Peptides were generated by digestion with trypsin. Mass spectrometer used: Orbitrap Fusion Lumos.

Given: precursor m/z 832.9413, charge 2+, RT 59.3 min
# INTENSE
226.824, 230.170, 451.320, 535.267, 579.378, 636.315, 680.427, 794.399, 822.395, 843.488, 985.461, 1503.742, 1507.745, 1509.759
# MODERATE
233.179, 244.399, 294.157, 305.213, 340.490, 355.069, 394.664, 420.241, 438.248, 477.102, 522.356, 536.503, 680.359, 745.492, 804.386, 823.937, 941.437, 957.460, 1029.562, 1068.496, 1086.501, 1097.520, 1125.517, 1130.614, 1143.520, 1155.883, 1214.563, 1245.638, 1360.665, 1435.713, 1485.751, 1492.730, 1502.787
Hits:
1. (+304.21)-DN(+0.98)TWYTGAK(+304.21) (prob. 0.99)
Modifications: a TMTpro tag on the N-terminus, deamidation on N2 and a TMTpro tag on K9
Theoretical neutral mass: 1663.8703 Da
Precursor error: -1.3 ppm
Cleavages seen: 8 of 8
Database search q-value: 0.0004
Measured neutral mass: 1663.868 Da
Assigned peaks: 451.320 y1, 522.356 y2, 579.378 y3, 680.427 y4, 843.488 y5, 1029.562 y6, 1130.614 y7, 1245.638 y8, 420.241 b1, 535.267 b2, 636.315 b3, 822.395 b4, 985.461 b5, 1086.501 b6, 1143.520 b7, 1214.563 b8, 804.386 b4-H2O, 1068.496 b6-H2O, 1125.517 b7-H2O, 794.399 a4, 957.460 a5, 823.937 p-H2O^2, 305.213 cleaved tag